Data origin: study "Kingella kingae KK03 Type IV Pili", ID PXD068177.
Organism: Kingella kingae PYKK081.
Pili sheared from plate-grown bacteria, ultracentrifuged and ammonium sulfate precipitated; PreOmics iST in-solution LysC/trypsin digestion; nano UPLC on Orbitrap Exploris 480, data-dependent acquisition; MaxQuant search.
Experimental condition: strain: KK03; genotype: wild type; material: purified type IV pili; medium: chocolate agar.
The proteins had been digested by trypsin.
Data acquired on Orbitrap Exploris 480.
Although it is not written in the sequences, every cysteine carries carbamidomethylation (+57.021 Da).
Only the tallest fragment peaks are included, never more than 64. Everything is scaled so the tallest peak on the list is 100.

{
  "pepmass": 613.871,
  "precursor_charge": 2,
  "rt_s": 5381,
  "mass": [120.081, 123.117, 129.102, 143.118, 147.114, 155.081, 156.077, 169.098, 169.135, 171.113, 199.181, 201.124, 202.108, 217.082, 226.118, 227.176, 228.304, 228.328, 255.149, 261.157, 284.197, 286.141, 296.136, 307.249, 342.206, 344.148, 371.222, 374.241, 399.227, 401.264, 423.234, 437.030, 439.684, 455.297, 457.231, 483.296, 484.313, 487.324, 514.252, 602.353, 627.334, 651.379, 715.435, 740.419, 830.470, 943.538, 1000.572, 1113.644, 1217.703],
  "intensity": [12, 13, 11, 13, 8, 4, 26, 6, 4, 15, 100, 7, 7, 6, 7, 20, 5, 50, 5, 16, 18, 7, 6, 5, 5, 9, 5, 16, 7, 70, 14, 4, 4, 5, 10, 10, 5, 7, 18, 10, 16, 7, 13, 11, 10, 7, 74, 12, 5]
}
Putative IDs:
- IIGLDIDILNK	99%
Formula: C56H99N13O17
Explained intensity: 55%
Bonds covered: 10 of 10
From protein: ABC transporter arginine-binding protein 2 (artI_1, A0AAX2J1P2)
Protein's organism: Kingella kingae
Assigned peaks: 129.102 y1-18 | 143.118 internal-IG-28 | 147.114 y1 | 171.113 internal-IG | 199.181 a2 | 227.176 b2 | 261.157 y2 | 284.197 b3 | 286.141 internal-GLD | 342.206 internal-LDI | 344.148 internal-DID | 374.241 y3 | 399.227 internal-IGLD | 457.231 internal-LDID | 487.324 y4 | 602.353 y5 | 715.435 y6 | 740.419 b7 | 830.470 y7 | 943.538 y8 | 1000.572 y9 | 1113.644 y10